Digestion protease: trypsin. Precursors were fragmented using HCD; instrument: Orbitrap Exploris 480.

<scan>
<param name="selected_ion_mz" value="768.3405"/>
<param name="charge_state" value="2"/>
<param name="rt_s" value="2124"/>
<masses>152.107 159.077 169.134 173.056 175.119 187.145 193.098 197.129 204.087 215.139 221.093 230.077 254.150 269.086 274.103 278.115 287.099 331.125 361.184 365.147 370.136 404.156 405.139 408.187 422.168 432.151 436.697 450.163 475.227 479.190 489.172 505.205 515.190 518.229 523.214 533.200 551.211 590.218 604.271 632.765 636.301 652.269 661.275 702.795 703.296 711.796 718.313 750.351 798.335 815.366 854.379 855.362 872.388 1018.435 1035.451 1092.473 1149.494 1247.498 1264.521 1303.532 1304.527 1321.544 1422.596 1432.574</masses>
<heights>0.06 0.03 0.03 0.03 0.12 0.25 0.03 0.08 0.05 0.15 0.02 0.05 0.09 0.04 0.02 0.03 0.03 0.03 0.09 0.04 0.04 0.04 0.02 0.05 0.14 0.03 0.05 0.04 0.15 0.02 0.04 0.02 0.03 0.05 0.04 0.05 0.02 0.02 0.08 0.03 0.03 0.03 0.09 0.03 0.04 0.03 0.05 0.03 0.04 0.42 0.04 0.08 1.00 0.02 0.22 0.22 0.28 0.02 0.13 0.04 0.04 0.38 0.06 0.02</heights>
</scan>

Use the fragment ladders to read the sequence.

Precursor: m/z 768.3405; charge: 2+; neutral mass: 1534.666 Da.

Series: y; read from: C-terminus; start: water plus a proton (19.018):
y1 175.119: +156.101 = R
y? 361.184: +186.065 = a gap that may be W, or A + D, or E + G (this step gives no order)
y? 475.227: +114.043 = N
y? 604.271: +129.044 = E
y? 718.313: +114.042 = N
y? 815.366: +97.053 = P
y? 872.388: +57.022 = G
y? 1035.451: +163.063 = Y
y? 1092.473: +57.022 = G
y? 1149.494: +57.021 = G
y? 1264.521: +115.027 = tentatively D
y? 1321.544: +57.023 = G
y? 1422.596: +101.052 = T
Remainder from the last y ion to MH+: 113.08 = L/I

Sequence with mass gaps: LTG<gap 115.027>GGYGPNEN<gap 186.065>R. L is written for L/I.

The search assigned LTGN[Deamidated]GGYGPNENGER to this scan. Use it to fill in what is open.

The gap of 115.027 is N[Deamidated], calculated 115.027.
The gap of 186.065 is GE, calculated 186.064.
Total: 1534.665 Da calculated, 1534.666 Da from the precursor.

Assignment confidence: 99%
Fragment matches:
* 872.388 = y8
* 815.366 = y7
* 1321.544 = y13
* 1149.494 = y11
* 187.145 = a2
* 1092.473 = y10
* 1035.451 = y9
* 475.227 = y4
* 215.139 = b2
* 1264.521 = y12
* 175.119 = y1
* 361.184 = y3
* 254.150 = b3-H2O
* 661.275 = y13 2+
* 855.362 = y8-NH3
* 604.271 = y5
* 197.129 = b2-H2O
* 1422.596 = y14
* 436.697 = y8 2+
* 408.187 = y7 2+
* 230.077 = internal-GN[Deamidated]G
* 718.313 = y6
* 518.229 = y9 2+
* 1304.527 = y13-NH3
* 1303.532 = y13-H2O
* 703.296 = y14-H2O 2+ isotope
* 798.335 = y7-NH3
* 854.379 = y8-H2O
* 652.269 = y13-H2O 2+
* 193.098 = internal-GY-CO
* 711.796 = y14 2+
* 702.795 = y14-H2O 2+
* 331.125 = internal-TGN[Deamidated]G
* 173.056 = internal-GN[Deamidated]
* 287.099 = internal-GN[Deamidated]GG
* 278.115 = internal-GGY
* 159.077 = internal-TG
* 632.765 = y12 2+
* 274.103 = internal-TGN[Deamidated]
* 221.093 = internal-GY
* 1247.498 = y12-NH3